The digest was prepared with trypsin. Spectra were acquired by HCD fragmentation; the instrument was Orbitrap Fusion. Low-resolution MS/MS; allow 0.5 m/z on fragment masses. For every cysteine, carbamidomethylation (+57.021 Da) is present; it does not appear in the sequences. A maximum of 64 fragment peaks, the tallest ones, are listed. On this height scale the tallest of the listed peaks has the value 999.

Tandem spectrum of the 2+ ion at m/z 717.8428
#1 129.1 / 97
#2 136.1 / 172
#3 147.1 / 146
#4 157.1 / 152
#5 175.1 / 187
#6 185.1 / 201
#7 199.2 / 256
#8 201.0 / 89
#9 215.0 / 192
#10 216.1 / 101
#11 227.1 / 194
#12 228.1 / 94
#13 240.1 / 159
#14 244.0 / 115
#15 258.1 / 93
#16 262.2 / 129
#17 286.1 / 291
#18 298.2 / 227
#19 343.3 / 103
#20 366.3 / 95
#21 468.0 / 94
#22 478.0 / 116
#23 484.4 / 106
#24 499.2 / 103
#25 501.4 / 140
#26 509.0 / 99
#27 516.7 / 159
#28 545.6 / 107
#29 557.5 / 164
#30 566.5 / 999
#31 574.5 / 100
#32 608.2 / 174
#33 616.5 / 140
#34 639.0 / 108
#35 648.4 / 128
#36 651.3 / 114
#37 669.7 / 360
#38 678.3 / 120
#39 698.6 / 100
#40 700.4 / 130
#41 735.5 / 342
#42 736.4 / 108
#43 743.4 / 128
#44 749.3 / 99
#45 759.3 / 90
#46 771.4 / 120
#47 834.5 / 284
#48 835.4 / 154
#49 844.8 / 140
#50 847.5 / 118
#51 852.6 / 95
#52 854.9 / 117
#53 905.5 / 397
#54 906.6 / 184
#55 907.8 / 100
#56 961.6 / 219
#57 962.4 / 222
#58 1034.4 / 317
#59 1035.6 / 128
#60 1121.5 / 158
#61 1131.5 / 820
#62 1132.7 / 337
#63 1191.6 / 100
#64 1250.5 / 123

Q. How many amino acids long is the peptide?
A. 13 residues in total.

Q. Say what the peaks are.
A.
- y1-H2O, 129.1
- y1, 147.1
- a2, 175.1
- b2-H2O, 185.1
- y2, 262.2
- b3-H2O, 286.1
- y10^2+, 566.5
- y5, 648.4
- b7, 700.4
- y6, 735.5
- y6 isotope, 736.4
- y7, 834.5
- y7 isotope, 835.4
- y8, 905.5
- y8 isotope, 906.6
- y9, 1034.4
- y10, 1131.5
- y10 isotope, 1132.7

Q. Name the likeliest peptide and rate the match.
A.
1) DSTPEAVSCLLDK (99%)

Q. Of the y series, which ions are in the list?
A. y1, y2, y5, y6, y7, y8, y9 and y10.

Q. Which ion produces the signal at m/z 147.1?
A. Assignment for m/z 147.1: y1, i.e. the last residue (K), charge 1+.

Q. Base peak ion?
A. The peak at m/z 566.5 belongs to y10^2+, i.e. the last 10 residues (PEAVSCLLDK), charge 2+.